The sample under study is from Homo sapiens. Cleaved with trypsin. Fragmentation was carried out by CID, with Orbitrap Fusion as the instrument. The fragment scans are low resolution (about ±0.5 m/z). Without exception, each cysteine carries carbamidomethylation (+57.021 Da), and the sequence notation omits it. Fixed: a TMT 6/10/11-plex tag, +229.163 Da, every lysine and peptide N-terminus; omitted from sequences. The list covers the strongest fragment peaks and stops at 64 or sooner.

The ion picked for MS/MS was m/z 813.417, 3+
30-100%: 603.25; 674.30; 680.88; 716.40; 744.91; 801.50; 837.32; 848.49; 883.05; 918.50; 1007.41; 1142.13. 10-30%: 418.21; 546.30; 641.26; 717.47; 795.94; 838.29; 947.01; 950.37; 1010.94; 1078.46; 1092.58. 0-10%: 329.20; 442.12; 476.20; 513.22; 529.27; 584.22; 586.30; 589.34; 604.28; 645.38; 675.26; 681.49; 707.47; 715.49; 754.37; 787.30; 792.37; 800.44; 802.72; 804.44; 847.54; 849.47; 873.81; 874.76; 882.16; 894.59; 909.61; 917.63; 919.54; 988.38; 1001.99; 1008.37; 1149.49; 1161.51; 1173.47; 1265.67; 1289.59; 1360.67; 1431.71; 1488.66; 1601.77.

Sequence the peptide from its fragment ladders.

The precursor appears at m/z 813.417 with charge 3+; its neutral mass is 2437.229 Da.

Series: y; read from: C-terminus; start: water plus a proton (19.018):
y 418.21: +399.19 = a gap (residues unknown)
y 546.30: +128.09 = Q
y 603.25: +56.95 = G
y 674.30: +71.05 = A
y 837.32: +163.02 = Y
y 950.37: +113.05 = L/I
y 1007.41: +57.04 = G
y 1078.46: +71.05 = A
y 1149.49: +71.03 = A
Difference between MH+ and the last y ion: 1288.75 = a gap (residues unknown)

Start at 1.007 (a proton) and follow the b series from the N-terminus:
b1 329.20: +328.19 = V with the terminal +229.16
b2 476.20: +147.00 = F
b3 589.34: +113.14 = L/I
b5 848.49: +259.15 = a gap that could be C(+57.02) + V, or M + Q
b 1161.51: +313.02 = a gap (residues unknown)
b 1289.59: +128.08 = Q
b 1360.67: +71.08 = A
b 1431.71: +71.04 = A
b 1488.66: +56.95 = G
b 1601.77: +113.11 = L/I

Together the steps give VFL<259.15><313.02>QAAGLYAGQ<399.19>, with each open stretch written as its mass. Leu and Ile weigh the same, so both are written L.

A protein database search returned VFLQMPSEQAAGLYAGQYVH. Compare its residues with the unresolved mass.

Gap 259.15 -> QM (259.099)
Gap 313.02 -> PSE (313.127)
Gap 399.19 -> YVH (399.191)
The peptide's calculated mass is 2437.230 Da.

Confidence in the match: 99%
Interpreted peaks: b1 (329.20); y3 (418.21); b2 (476.20); y4-17 (529.27); y4 (546.30); y5-17 (586.30); b3 (589.34); y5 (603.25); y5 13C (604.28); y6 (674.30); y6 13C (675.26); b10^2+ (680.88); b11-18^2+ (707.47); b11^2+ (716.40); b12^2+ (744.91); b13-18^2+ (792.37); y15^2+ (795.94); b13^2+ (801.50); y7 (837.32); y7 13C (838.29); b5 (848.49); b5 13C (849.47); b14^2+ (883.05); b15-18^2+ (909.61); b15^2+ (918.50); b16^2+ (947.01); y8 (950.37); b17-18^2+ (1001.99); y9 (1007.41); y9 13C (1008.37); b17^2+ (1010.94); y10 (1078.46); b18^2+ (1092.58); b19^2+ (1142.13); y11 (1149.49); b8 (1161.51); b9 (1289.59); b10 (1360.67); b11 (1431.71); b12 (1488.66); b13 (1601.77)